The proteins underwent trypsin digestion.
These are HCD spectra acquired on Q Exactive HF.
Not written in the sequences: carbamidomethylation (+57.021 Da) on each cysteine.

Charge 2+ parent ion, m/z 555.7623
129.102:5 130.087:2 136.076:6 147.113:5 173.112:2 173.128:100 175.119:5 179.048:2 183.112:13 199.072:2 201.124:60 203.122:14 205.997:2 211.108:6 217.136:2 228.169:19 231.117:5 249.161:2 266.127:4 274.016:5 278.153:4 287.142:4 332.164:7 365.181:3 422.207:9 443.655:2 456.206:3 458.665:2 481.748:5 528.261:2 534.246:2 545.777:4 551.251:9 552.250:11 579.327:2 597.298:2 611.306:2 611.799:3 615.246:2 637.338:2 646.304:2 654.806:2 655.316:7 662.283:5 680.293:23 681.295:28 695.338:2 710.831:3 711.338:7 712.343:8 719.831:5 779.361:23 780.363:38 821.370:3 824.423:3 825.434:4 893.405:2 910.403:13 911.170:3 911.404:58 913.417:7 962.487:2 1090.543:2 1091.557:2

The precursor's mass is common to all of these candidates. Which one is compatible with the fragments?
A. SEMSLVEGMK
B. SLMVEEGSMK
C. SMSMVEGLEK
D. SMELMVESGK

Answer B: SLMVEEGSMK. Series b and y, matched ions: 2 for A, 10 for B, 1 for C and 1 for D.

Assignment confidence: secure, 99%
Labelled peaks: y1-H2O (129.102); y1-NH3 (130.087); y1 (147.113); a2 (173.128); b2-H2O (183.112); b2 (201.124); int(MV-CO) (203.122); int(MV) (231.117); y2 (278.153); b3 (332.164); y3 (365.181); y4 (422.207); y5 (551.251); y6-H2O (662.283); y6 (680.293); y7 (779.361); y8 (910.403)